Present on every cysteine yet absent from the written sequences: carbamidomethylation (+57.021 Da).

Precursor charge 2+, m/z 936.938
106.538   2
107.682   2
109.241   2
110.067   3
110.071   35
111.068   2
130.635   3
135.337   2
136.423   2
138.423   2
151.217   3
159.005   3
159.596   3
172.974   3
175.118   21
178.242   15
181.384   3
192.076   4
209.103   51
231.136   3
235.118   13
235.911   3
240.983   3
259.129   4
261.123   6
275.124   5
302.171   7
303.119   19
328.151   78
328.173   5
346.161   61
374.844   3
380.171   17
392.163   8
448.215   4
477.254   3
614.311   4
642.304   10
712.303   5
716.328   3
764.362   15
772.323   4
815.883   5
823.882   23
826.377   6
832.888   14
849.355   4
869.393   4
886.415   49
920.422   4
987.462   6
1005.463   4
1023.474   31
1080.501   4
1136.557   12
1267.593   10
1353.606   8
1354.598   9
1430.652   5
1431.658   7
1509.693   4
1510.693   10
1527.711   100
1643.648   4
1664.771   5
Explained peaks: 175.118 = y1+ | 448.215 = y4+ | 886.415 = y8+ | 1023.474 = y9+ | 1136.557 = y10+ | 1267.593 = y11+ | 1430.652 = y12+ | 1527.711 = y13+ | 764.362 = y13++ | 1664.771 = y14+ | 832.888 = y14++ | 209.103 = b2+ | 346.161 = b3+ | 987.462 = b8+ | 869.393 = y8-NH3+ | 1005.463 = y9-H2O+ | 1509.693 = y13-H2O+ | 1510.693 = y13-NH3+ | 823.882 = y14-H2O++ | 328.151 = b3-H2O+ | 235.118 = internal-HP | 261.123 = internal-PY | 275.124 = internal-HH | 392.163 = internal-PYM | 642.304 = internal-PYMIH | 110.071 = immonium H | 1431.658 = y12+ isotope
Candidate peptides:
  AHHPYMIHPGFHTGDR, 99%
Modified residues: none
Calculated monoisotopic mass: 1871.8638 Da
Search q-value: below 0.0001
Source protein: Uncharacterized protein (CUB97_08005, A0A2D3M5J7)
Protein positions: 475-490
Species: Prevotella intermedia

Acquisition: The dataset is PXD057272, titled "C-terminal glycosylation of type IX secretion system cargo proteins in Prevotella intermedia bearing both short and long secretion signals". The sample derives from Prevotella intermedia ATCC 25611 = DSM 20706. Recorded for this sample: strain: ATCC 25611; medium: brain-heart infusion and tryptic soy broth with hemin, vitamin K and cysteine; time: 24 h growth. Proteolysis was carried out with trypsin. MS/MS acquired on Orbitrap Fusion Lumos.